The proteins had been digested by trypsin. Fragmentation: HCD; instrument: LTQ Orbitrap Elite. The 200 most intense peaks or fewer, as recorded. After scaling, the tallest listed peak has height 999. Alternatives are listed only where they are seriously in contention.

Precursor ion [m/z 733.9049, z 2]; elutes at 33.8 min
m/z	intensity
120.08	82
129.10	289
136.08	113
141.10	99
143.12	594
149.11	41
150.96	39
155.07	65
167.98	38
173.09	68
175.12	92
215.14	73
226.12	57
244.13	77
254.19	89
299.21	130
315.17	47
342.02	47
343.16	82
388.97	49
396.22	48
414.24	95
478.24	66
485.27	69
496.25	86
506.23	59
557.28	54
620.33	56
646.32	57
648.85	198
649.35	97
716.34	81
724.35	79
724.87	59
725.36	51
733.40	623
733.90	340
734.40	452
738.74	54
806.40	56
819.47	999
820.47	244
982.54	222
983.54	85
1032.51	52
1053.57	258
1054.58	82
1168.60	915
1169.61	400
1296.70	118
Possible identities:
  [Carbamidomethyl]-LKDAYPILYTGR: 0.80
Precursor neutral mass: 1465.795 Da
Annotation: 819.47 is y7, 1168.60 is y10, 143.12 is a1, 1169.61 is y10 iso1, 733.90 is prec^2, 1053.57 is y9, 820.47 is y7 iso1, 982.54 is y8, 648.85 is y11^2, 299.21 is b2, 1296.70 is y11, 136.08 is imm(Y), 649.35 is y11^2 iso1, 414.24 is b3, 175.12 is y1, 496.25 is y4, 983.54 is y8 iso1, 1054.58 is y9 iso1, 485.27 is b4, 478.24 is y4-18, 396.22 is b3-18, 315.17 is int. KDA